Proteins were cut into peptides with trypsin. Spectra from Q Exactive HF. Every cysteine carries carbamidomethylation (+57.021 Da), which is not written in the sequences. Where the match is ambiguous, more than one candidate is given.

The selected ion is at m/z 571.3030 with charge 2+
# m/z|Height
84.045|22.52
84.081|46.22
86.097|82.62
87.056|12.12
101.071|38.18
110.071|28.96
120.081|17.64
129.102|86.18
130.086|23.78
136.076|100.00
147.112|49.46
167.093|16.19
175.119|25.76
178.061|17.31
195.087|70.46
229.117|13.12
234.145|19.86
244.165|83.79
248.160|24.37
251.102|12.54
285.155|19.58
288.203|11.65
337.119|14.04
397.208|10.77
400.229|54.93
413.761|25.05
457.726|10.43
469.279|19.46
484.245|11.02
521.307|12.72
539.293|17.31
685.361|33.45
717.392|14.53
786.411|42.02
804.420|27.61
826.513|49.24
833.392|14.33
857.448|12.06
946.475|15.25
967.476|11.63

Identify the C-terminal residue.
Arginine, symbol R.

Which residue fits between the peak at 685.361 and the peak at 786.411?
The spacing of 101.050 matches threonine (T), whose residue mass is 101.048.

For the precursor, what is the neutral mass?
From (m/z − 1.00728) × 2 we get 1140.591 Da.

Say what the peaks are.
- 175.12: y1
- 400.23: y3
- 685.36: y6
- 786.41: y7
- 857.45: y8
- 285.16: b3
- 967.48: b10
- 84.05: imm. Q-NH3
- 86.10: imm. L/I
- 87.06: imm. N
- 101.07: imm. Q

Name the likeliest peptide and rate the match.
LGNATDAVPQR (near certain)

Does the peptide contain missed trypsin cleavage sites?
None present.

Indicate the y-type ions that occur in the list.
y1, y3, y6, y7 and y8.

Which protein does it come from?
UBC core domain-containing protein (100118272, A0A7M7GCS7), residues 125 to 135.

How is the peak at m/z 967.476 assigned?
The peak at m/z 967.476 is the ion b10, which here means the first 10 residues (LGNATDAVPQ), charge 1+.